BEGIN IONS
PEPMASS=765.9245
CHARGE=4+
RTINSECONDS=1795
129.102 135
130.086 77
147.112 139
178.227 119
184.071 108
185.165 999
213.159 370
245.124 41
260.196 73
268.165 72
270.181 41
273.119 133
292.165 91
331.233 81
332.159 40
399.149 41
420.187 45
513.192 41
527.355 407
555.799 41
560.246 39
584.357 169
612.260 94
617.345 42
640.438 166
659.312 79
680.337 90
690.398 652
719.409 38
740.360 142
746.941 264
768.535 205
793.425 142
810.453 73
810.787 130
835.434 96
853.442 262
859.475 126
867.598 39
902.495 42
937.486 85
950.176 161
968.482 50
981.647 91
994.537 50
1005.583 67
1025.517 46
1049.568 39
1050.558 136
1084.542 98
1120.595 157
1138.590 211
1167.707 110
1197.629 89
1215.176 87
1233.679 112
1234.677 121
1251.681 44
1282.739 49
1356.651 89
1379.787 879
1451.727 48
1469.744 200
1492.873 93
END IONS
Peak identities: {"a2": 185.165, "y13": 1379.787, "y13^2": 690.398, "y5": 527.355, "b2": 213.159, "y14^2": 746.941, "y7": 768.535, "y11^2": 584.357, "y6": 640.438, "y27^3": 950.176, "y1": 147.112, "y1-H2O": 129.102, "int. GSGA": 273.119, "y22^3 M+1": 810.787, "y23^3": 859.475, "y11": 1167.707, "int. PDGENV": 612.260, "y14": 1492.873, "y9": 981.647, "int. YK": 292.165, "y22^2": 1215.176, "y3": 331.233, "y1-NH3": 130.086, "y2": 260.196, "y22^3": 810.453, "int. PVA": 268.165, "y12": 1282.739, "int. PDGE": 399.149, "int. PDGEN": 513.192, "b3": 270.181, "int. IW[+31.9898]": 332.159, "y8": 867.598}
Peptide matches:
1) VLGSGAFGTVYKGIW[+31.9898]IPDGENVKIPVAIK (confidence 0.75)

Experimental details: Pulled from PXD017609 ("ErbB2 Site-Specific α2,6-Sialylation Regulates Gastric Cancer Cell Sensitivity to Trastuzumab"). The sample was taken from Homo sapiens. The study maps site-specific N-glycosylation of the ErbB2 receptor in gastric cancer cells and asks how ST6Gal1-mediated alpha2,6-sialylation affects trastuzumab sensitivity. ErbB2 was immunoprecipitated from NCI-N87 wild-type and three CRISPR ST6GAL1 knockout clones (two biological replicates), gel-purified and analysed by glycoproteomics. Recorded for this sample: material: ErbB2 immunoprecipitate, gel band. The enzyme used for digestion was trypsin. Fragmentation was carried out by HCD, with Orbitrap Fusion as the instrument.